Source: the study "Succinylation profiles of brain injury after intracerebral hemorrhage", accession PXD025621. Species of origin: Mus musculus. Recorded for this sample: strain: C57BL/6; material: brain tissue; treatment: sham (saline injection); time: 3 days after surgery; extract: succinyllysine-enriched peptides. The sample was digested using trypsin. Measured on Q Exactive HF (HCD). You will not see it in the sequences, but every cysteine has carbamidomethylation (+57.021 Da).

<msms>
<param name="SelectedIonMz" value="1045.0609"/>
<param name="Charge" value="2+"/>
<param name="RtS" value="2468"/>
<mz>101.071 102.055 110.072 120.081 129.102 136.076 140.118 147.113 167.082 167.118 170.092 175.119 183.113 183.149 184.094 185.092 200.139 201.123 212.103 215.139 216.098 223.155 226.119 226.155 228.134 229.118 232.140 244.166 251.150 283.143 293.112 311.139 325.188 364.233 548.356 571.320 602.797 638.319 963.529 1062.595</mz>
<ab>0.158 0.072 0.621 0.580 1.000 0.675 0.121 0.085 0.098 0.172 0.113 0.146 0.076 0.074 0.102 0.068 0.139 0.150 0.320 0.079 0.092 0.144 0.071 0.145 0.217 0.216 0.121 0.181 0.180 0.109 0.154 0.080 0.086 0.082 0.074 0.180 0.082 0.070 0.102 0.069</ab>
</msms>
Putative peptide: DLVKDDIK[Succinyl]VSVNDFIIR, fair or DLVK[Succinyl]DDIKVSVNDFIIR, speculative
The peaks do not settle the modification site.
Taxon: Mus musculus
Neutral mass: 2088.107 Da
Peak labels, taking the likeliest candidate: imm. F (120.081) | b2 (229.118) | a2 (201.123) | y1 (175.119) | y8 (963.529) | y4 (548.356) | y9 (1062.595)